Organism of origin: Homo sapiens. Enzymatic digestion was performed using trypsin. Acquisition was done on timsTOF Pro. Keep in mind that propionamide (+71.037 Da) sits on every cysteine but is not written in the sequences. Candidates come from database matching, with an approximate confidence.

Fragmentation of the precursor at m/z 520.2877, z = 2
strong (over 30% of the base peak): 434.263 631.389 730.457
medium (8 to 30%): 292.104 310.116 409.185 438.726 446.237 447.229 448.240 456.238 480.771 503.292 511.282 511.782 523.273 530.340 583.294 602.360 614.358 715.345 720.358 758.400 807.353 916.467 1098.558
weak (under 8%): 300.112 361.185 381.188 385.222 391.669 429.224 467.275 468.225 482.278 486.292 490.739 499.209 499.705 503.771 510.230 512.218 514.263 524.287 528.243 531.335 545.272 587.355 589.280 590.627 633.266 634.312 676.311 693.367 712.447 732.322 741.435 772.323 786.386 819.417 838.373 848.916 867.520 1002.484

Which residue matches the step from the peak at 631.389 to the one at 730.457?
Spacing 99.068 -> valine (V), residue mass 99.068.

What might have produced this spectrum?
GDHVTNLRK 0.99

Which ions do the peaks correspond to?
292.10 is b3-H2O, 310.12 is b3, 381.19 is a4, 409.19 is b4, 434.26 is y7++, 438.73 is b8-NH3++, 447.23 is b8++, 510.23 is b5, 511.28 is p-H2O++, 511.78 is p-NH3++, 530.34 is y4, 614.36 is y5-NH3, 631.39 is y5, 712.45 is y6-H2O, 730.46 is y6, 867.52 is y7

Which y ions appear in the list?
y4, y5, y6 and y7.

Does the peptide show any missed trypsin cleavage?
The number of missed sites is 1: after R8.